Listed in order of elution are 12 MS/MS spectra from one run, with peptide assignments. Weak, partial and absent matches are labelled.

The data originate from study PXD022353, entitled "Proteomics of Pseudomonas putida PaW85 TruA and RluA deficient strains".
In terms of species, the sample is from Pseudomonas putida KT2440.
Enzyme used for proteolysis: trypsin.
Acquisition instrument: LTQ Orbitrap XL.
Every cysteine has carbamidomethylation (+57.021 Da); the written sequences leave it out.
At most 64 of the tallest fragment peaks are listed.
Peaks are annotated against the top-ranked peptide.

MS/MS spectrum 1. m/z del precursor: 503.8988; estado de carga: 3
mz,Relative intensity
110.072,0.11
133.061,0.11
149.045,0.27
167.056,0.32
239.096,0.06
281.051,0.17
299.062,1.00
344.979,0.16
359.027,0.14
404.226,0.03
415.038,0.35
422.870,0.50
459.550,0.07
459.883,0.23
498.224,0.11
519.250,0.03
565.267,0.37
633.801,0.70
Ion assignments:
mz,ion
110.07,imm H
239.10,b4-H2O++
404.23,y4
422.87,y11+++
498.22,parent-NH3+++
519.25,y5
565.27,y10++
633.80,y11++
Top candidate: DQHNRPQDDTAGR
Probability: 90%
Chemical formula: C58H92N24O24; Precursor error: +1.9 ppm; Protein: diguanylate cyclase (PP_0369, Q88QW5); Protein positions: 349-361; Organism: Pseudomonas putida

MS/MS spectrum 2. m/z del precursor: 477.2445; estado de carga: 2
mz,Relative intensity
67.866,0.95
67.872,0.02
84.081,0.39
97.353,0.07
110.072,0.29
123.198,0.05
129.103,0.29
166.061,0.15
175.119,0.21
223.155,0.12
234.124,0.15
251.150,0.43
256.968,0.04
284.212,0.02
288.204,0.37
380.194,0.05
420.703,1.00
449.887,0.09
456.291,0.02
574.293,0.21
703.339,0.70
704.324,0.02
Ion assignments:
mz,ion
110.07,imm H
175.12,y1
223.16,a2
251.15,b2
380.19,b3
420.70,y7++
574.29,y5
703.34,y6
Top candidate: LHEAEQAR
Probability: 85%
Could also be: something else, 15%
Chemical formula: C39H64N14O14; Precursor error: +1.9 ppm; Protein: Acyl-coenzyme A dehydrogenase (fadE, Q88LN6); Protein positions: 786-793; Organism: Pseudomonas putida

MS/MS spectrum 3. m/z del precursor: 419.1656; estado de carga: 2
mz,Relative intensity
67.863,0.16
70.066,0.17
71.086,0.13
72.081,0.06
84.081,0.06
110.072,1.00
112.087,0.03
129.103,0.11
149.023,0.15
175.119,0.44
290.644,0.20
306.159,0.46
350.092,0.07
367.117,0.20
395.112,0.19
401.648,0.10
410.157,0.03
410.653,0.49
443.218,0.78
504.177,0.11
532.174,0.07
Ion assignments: no assignments
Top candidate: none found

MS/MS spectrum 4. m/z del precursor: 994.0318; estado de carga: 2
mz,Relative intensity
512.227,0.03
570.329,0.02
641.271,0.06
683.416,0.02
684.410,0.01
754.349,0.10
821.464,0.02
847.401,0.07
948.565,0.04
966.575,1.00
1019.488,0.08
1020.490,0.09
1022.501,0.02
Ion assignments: no assignments
Top candidate: no confident match

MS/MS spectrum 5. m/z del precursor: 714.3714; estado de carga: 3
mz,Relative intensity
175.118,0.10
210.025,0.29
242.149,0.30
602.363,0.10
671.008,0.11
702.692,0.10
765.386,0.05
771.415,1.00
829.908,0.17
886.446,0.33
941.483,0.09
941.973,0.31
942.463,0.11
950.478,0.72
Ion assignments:
mz,ion
175.12,y1
242.15,b2
765.39,y12++
829.91,y13++
886.45,y14++
941.97,y15-NH3++
950.48,y15++
Top candidate: LQQLEQRKDELEEQQAR
Probability: 90%
Chemical formula: C88H149N29O33; Precursor error: +2.4 ppm; Protein: Nuclease SbcCD subunit C (sbcC, Q88LB1); Protein positions: 804-820; Organism: Pseudomonas putida

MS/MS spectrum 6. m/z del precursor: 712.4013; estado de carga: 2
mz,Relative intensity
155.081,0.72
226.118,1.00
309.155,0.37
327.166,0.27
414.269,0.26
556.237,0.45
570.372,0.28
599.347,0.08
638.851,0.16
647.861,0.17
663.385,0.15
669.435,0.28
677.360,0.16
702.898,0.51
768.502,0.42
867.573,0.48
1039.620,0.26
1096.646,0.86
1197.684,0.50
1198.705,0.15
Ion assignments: no assignments
Top candidate: unidentified

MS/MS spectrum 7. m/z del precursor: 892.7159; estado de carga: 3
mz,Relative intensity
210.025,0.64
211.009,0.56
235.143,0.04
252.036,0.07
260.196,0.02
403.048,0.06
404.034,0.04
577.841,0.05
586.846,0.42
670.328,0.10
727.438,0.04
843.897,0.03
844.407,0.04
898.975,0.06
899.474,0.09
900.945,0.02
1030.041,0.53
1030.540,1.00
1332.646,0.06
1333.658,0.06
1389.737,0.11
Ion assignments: no assignments
Top candidate: no confident match

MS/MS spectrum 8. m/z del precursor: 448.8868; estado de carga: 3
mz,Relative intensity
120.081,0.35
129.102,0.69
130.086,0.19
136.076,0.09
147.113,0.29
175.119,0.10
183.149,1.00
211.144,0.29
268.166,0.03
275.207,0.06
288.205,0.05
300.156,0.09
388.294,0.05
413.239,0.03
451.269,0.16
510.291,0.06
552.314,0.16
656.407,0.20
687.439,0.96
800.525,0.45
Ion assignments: no assignments
Top candidate: unidentified

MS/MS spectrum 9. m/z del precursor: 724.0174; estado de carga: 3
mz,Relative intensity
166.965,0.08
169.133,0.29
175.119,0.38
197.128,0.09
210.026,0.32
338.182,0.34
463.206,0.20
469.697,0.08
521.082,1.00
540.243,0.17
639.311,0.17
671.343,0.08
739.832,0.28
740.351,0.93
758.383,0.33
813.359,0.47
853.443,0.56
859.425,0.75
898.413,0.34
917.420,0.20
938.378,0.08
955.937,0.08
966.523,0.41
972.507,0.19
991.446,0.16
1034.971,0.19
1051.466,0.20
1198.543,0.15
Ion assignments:
mz,ion
175.12,y1
469.70,b9++
671.34,y5
758.38,y6
859.43,y7
938.38,b9
972.51,y8
1051.47,b10
1198.54,b11
Top candidate: TPEGEHSEALFLTSSYVFR
Probability: 45%
Could also be: SPEAEHSEALFLTSSYVFR, 45%

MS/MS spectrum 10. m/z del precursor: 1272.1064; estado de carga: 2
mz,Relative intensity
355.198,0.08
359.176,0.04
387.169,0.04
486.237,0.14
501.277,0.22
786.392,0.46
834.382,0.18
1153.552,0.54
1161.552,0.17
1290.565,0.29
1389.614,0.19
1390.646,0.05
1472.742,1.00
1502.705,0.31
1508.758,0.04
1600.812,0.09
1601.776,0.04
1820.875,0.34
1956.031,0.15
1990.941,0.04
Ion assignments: no assignments
Top candidate: unknown

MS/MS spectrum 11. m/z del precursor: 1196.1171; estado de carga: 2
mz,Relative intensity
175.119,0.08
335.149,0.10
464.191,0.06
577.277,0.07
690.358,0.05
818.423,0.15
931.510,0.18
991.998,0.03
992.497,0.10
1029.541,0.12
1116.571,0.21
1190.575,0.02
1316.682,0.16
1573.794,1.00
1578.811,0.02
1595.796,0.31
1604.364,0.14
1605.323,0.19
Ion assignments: no assignments
Top candidate: unidentified

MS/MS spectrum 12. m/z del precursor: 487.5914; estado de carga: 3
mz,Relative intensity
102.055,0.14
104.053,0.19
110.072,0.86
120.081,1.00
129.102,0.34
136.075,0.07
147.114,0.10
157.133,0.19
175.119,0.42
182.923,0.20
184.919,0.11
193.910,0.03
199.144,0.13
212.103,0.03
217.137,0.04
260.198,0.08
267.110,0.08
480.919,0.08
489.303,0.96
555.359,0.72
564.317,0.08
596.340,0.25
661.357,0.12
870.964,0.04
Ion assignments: no assignments
Top candidate: none found